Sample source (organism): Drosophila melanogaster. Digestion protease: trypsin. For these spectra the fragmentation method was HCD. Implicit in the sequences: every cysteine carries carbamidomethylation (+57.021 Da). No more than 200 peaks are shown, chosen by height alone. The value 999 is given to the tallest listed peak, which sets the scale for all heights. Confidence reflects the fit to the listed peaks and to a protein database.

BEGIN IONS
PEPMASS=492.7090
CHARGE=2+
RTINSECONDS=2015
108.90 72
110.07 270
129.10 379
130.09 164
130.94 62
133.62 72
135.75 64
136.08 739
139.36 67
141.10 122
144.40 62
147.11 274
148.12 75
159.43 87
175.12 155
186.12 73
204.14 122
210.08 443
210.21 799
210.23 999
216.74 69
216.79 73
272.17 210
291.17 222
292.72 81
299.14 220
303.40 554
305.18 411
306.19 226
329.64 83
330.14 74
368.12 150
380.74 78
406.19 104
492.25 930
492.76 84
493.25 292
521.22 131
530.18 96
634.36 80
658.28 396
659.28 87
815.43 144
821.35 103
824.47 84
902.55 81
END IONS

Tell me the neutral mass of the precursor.
Result 983.403 Da; calc: (m/z − 1.00728) × 2.

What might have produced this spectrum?
YYHDDSGK - 99%

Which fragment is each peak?
147.11: y1, 204.14: y2, 291.17: y3, 406.19: y4, 521.22: y5, 658.28: y6, 329.64: y6²⁺, 821.35: y7, 129.10: y1-H2O, 130.09: y1-NH3, 186.12: y2-H2O, 299.14: a2, 368.12: internal HDD, 110.07: H immonium, 136.08: Y immonium, 148.12: y1 13C, 659.28: y6 13C

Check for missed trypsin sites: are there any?
None.